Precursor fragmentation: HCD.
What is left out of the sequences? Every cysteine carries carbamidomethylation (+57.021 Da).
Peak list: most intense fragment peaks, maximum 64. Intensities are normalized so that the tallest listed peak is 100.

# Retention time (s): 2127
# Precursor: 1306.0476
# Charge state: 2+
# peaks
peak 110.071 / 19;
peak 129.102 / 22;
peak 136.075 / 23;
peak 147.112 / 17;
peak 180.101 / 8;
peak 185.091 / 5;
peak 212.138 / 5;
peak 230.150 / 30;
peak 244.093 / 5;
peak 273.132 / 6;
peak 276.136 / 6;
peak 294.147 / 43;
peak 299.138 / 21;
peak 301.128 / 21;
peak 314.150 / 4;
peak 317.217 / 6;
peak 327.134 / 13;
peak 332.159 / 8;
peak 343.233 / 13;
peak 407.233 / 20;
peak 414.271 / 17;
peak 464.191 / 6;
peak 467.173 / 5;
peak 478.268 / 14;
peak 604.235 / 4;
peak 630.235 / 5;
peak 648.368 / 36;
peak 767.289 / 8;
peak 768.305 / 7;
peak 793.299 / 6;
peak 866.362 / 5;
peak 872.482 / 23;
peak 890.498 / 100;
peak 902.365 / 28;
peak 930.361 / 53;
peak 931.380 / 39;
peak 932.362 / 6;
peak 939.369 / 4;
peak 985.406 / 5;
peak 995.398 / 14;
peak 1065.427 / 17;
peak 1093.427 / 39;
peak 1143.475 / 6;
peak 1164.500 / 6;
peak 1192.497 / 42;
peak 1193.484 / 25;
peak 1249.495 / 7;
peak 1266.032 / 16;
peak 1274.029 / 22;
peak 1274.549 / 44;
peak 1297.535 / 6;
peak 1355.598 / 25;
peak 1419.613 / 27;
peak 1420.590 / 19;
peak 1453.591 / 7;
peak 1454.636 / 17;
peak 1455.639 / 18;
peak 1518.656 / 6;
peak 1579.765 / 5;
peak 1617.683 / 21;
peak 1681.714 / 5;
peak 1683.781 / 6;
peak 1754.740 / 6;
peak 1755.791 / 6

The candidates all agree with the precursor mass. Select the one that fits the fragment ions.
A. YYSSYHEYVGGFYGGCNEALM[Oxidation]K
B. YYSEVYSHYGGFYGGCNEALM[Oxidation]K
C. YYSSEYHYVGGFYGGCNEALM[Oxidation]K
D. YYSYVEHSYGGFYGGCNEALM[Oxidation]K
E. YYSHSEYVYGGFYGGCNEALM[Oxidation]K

Option C: YYSSEYHYVGGFYGGCNEALM[Oxidation]K. b and y ions matched: 13 for A, 10 for B, 15 for C, 9 for D and 12 for E.

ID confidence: 0.99
Peak annotations: 147.11 = y1; 294.15 = y2; 407.23 = y3; 478.27 = y4; 1419.61 = y13; 1518.66 = y14; 1681.71 = y15; 327.13 = b2; 630.24 = b5; 793.30 = b6; 930.36 = b7; 1093.43 = b8; 1192.50 = b9; 1249.50 = b10; 1453.59 = b12; 129.10 = y1-H2O; 230.15 = y2-CH4SO; 276.14 = y2-H2O; 343.23 = y3-CH4SO; 414.27 = y4-CH4SO; 1355.60 = y13-CH4SO; 299.14 = a2; 902.37 = a7; 1065.43 = a8; 1164.50 = a9; 1297.54 = prec-NH3(2+); 464.19 = YHY internal; 467.17 = YSSE internal; 110.07 = imm(H); 136.08 = imm(Y)